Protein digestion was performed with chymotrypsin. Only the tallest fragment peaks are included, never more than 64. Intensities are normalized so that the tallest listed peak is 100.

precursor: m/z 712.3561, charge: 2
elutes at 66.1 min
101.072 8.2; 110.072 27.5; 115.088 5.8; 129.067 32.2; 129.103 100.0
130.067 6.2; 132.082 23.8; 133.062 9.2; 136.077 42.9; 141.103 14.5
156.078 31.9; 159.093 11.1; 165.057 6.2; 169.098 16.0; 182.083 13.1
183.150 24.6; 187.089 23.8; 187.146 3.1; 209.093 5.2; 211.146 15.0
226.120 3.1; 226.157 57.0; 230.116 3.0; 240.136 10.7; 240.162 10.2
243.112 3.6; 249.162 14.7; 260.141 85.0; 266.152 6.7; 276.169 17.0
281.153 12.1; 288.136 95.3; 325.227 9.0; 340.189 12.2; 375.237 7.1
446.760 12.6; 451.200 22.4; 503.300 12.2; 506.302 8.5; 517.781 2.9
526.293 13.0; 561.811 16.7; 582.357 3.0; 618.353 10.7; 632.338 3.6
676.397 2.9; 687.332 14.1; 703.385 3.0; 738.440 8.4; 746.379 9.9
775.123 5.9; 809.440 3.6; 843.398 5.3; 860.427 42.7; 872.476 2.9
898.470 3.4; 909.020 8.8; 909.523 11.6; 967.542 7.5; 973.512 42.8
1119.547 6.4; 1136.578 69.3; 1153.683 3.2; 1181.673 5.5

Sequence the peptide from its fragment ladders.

For the precursor at m/z 712.3561 in charge state 2+, the neutral mass is 1422.698 Da.

Start at 19.018 (water plus a proton) and follow the y series from the C-terminus:
y2 276.169: +257.151 = possibly E + K, or R + T
y3 375.237: +99.068 = V
y4 503.300: +128.063 = Q
y5 632.338: +129.038 = E
y6 746.379: +114.041 = N
y7 860.427: +114.048 = N
y8 973.512: +113.085 = L/I
y9 1136.578: +163.066 = Y
From the last y ion to the whole peptide (MH+): 287.13 = possibly M + R, or T + W

b fragments, read from the N-terminus, starting with one proton (1.007):
b2 288.136: +287.129 = possibly M + R, or T + W
b3 451.200: +163.064 = Y

These steps get as far as (287.129 Da)YLNNEQV(257.151 Da), leaving the gaps open. Any L could be I.

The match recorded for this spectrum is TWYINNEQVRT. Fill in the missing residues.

TW weighs 287.127, for the gap of 287.129.
RT weighs 257.149, for the gap of 257.151.
The peptide's calculated mass is 1422.689 Da.

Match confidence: 99%
Peak labels:
* 276.169 = y2 +RT
* 375.237 = y3 +V
* 503.300 = y4 +Q
* 632.338 = y5 +E
* 746.379 = y6 +N
* 860.427 = y7 +N
* 973.512 = y8 +I
* 1136.578 = y9 +Y
* 288.136 = b2 +TW
* 451.200 = b3 +Y
* 843.398 = y7-NH3
* 1119.547 = y9-NH3
* 260.141 = a2
* 101.072 = imm. Q
* 136.077 = imm. Y
* 159.093 = imm. W